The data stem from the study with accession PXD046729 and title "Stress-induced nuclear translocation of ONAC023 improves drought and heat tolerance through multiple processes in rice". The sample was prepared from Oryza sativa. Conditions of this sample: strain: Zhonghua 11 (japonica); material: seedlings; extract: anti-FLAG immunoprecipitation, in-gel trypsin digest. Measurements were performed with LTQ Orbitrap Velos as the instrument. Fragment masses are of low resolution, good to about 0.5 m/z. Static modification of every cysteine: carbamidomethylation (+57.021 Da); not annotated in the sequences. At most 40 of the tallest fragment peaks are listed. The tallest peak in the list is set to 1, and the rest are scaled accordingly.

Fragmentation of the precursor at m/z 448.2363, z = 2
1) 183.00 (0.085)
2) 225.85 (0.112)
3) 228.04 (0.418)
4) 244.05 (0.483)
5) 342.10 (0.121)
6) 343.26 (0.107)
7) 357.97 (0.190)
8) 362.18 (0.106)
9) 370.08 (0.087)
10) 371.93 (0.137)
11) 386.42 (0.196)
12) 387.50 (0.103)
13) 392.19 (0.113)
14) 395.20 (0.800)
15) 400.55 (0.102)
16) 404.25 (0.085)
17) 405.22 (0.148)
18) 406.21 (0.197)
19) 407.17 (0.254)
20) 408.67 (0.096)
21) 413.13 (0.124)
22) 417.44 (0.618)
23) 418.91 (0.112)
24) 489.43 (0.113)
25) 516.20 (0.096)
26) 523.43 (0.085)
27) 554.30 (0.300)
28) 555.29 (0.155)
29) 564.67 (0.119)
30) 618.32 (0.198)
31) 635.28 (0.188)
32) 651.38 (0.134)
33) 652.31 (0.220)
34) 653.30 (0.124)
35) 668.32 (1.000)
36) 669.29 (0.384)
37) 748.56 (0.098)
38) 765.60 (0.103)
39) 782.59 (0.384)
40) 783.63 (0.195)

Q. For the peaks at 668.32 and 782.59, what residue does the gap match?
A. A residue mass of 114.04, that of asparagine (N), matches the observed gap of 114.27.

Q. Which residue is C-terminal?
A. That is lysine (K).

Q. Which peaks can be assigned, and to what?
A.
228.04	b(2)
618.32	b(5)-H2O
651.38	b(6)-H3PO4 or y(5)-NH3
668.32	y(5)
669.29	y(5) 13C
782.59	y(6)
783.63	y(6) 13C

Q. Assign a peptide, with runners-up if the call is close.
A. LNIT[Phospho]NIK
How sure: 0.95
Other possibilities: none in contention

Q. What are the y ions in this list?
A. y5 and y6.